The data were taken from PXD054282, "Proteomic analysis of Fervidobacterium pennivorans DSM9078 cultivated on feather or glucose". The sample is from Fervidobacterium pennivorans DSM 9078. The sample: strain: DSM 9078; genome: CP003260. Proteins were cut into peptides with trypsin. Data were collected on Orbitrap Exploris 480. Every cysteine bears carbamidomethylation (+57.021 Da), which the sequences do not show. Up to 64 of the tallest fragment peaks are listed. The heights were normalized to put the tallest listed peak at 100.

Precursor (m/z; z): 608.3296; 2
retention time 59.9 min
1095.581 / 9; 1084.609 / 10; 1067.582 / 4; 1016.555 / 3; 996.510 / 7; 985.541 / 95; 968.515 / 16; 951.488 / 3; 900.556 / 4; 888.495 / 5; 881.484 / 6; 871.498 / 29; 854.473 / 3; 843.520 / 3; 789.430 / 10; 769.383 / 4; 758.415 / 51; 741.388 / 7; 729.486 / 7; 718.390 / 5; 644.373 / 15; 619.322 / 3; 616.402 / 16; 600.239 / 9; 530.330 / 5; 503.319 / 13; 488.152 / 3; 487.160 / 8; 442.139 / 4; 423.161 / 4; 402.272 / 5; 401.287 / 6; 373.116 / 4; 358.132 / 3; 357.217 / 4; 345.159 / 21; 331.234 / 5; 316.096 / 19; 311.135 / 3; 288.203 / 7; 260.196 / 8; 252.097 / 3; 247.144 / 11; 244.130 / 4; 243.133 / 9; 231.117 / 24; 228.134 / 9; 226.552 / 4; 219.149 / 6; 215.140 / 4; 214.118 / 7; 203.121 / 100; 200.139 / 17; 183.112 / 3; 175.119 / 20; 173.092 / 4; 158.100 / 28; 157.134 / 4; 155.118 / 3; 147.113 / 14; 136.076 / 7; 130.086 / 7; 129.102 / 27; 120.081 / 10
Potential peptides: {"MVNLNNEILR": "confident, 99%"}
Modifications: none
Elemental formula: C51H90N16O16S
Intensity explained: 60%
Source protein: Radical SAM family uncharacterized protein (Ferpe_1088, H9UCF0)
Location: 1-10
Organism: Fervidobacterium pennivorans
Measured neutral mass: 1214.645 Da
Order taken from the database: none
Peak assignments:
203.121  a2
985.541  y8
758.415  y6
871.498  y7
231.117  b2
345.159  b3
175.119  y1
200.139  int. NL-CO
968.515  y8-NH3
644.373  y5
1084.609  y9
243.133  int. EI
228.134  int. NL
214.118  int. VN
288.203  y2
741.388  y6-NH3
401.287  y3
530.330  y4
215.140  int. EI-CO
1067.582  y9-NH3
854.473  y7-NH3